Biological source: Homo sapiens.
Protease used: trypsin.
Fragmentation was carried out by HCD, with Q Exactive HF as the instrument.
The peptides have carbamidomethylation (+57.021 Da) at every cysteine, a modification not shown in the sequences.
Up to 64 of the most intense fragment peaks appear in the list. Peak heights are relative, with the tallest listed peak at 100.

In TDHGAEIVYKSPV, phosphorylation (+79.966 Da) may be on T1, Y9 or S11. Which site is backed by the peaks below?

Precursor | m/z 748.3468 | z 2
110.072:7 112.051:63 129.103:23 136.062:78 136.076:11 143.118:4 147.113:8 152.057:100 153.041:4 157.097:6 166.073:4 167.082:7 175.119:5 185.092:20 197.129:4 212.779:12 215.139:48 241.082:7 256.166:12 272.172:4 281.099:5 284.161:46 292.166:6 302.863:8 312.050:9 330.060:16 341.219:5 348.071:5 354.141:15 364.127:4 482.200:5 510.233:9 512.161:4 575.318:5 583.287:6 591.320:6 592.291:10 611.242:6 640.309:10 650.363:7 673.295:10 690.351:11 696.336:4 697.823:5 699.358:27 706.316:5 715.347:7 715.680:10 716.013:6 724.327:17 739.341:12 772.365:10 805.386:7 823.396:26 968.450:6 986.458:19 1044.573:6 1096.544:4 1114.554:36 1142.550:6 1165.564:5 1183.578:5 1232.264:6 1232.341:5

Site assignment: S11 (TDHGAEIVYKS[+79.9663]PV). A modification at S11 accounts for y4 at 510.233, b9 at 986.458 and b10 at 1114.554, whereas one at Y9 does not. b8 at 823.396, b9 at 986.458 and b10 at 1114.554 will fit S11 but will not fit T1.

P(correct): 0.99
Assignments:
110.072 Imm-H
136.076 Imm-Y
197.129 y2-H2O
215.139 y2
284.161 y3-H3PO4
292.166 YK internal
354.141 b3
364.127 y3-H2O
482.200 b5
510.233 y4
575.318 y5-H3PO4
591.320 y11-H3PO4^2
592.291 b11-H3PO4^2
611.242 b6
640.309 y11^2
673.295 y5
696.336 a7
697.823 y12^2
699.358 precursor-H3PO4^2
706.316 b7-H2O
724.327 b7
739.341 precursor-H2O^2
772.365 y6
805.386 b8-H2O
823.396 b8
968.450 b9-H2O
986.458 b9
1044.573 y10-H3PO4
1096.544 b10-H2O
1114.554 b10
1142.550 y10
1183.578 b11-H3PO4